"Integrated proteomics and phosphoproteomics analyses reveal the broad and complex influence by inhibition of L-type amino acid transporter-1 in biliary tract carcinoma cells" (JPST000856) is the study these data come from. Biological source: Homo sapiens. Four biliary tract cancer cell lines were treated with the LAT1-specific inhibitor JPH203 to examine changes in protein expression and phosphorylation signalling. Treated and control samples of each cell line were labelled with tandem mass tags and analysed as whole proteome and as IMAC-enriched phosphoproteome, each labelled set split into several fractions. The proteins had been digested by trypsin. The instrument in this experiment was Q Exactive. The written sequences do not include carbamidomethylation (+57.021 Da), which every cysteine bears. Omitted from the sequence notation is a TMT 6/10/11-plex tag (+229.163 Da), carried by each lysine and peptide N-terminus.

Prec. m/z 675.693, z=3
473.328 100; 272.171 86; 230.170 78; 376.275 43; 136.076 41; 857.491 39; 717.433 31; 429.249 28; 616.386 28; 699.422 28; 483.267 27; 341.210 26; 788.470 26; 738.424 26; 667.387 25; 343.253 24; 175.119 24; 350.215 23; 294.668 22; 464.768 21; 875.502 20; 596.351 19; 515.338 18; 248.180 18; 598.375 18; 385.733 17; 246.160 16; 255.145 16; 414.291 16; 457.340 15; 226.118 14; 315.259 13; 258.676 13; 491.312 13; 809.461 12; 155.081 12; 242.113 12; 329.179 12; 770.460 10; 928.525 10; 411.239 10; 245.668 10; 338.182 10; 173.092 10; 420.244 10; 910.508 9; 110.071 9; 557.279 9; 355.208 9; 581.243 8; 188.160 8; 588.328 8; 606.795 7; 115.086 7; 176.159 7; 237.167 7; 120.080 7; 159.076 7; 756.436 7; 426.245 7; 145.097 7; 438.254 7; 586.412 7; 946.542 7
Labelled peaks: 175.119 [y1 +R]; 272.171 [y2 +P]; 581.243 [y5 +GAT(+79.97)]; 343.253 [b1 +I]; 414.291 [b2 +A]; 515.338 [b3 +T]; 616.386 [b4 +T]; 717.433 [b5 +T]; 788.470 [b6 +A]; 875.502 [b7 +S]; 946.542 [b8 +A]; 255.145 [y2-17]; 355.208 [y3-98]; 426.245 [y4-98]; 483.267 [y5-98]; 596.351 [y6-98]; 667.387 [y7-98]; 738.424 [y8-98]; 809.461 [y9-98]; 910.508 [y10-98]; 598.375 [b4-18]; 699.422 [b5-18]; 770.460 [b6-18]; 857.491 [b7-18]; 928.525 [b8-18]; 315.259 [a1]; 145.097 [internal AT-28]; 155.081 [internal AT-18]; 159.076 [internal AS]; 173.092 [internal AT]; 230.170 [cleaved tag]
Top hit: IATTTASAATAAAIGAT(+79.97)PR - 99%
Modifications: phosphorylation on T17; Calculated monoisotopic mass: 2024.0506 Da; Bonds covered: 11 of 18; Protein match: Nuclear mitotic apparatus protein 1 (NUMA1, Q14980); Protein's organism: Homo sapiens; Observed mass: 2024.057 Da; Stretches of unproven order: A9-I14, G15-T17